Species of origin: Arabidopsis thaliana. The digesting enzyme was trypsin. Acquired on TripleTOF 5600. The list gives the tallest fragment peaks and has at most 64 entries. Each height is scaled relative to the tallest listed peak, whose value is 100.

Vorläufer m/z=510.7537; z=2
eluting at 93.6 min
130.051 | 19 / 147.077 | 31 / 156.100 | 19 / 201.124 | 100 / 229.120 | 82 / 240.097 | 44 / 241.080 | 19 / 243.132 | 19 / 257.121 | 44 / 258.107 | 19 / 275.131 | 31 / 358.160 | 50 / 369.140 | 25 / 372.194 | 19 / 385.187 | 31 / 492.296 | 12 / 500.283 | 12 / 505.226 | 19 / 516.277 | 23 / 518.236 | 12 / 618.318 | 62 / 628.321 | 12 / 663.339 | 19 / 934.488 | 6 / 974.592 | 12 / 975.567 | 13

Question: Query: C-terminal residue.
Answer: Glutamine (Q).

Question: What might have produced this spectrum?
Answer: DLEFLQQQ - 0.99

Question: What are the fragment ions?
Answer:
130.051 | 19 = y1-NH3 / 147.077 | 31 = y1 / 156.100 | 19 = none / 201.124 | 100 = a2 / 229.120 | 82 = b2 / 240.097 | 44 = none / 241.080 | 19 = none / 243.132 | 19 = internal LE / 257.121 | 44 = none / 258.107 | 19 = y2-NH3 / 275.131 | 31 = y2 / 358.160 | 50 = b3 / 369.140 | 25 = none / 372.194 | 19 = none / 385.187 | 31 = none / 492.296 | 12 = none / 500.283 | 12 = none / 505.226 | 19 = b4 / 516.277 | 23 = y4 / 518.236 | 12 = none / 618.318 | 62 = b5 / 628.321 | 12 = none / 663.339 | 19 = y5 / 934.488 | 6 = none / 974.592 | 12 = none / 975.567 | 13 = none

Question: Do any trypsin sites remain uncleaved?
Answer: Missed cleavages: none.

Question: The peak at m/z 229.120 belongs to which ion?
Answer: m/z 229.120 is labelled b2, which refers to the first 2 residues (DL), charge 1+.

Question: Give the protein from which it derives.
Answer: Photosystem I assembly factor PSA3, chloroplastic (PSA3, Q9M3C6), residues 266 to 273; number of other genes with the same peptide: 1.

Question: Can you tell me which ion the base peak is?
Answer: That's a2 at m/z 201.124, in other words the first 2 residues (DL), charge 1+, minus CO.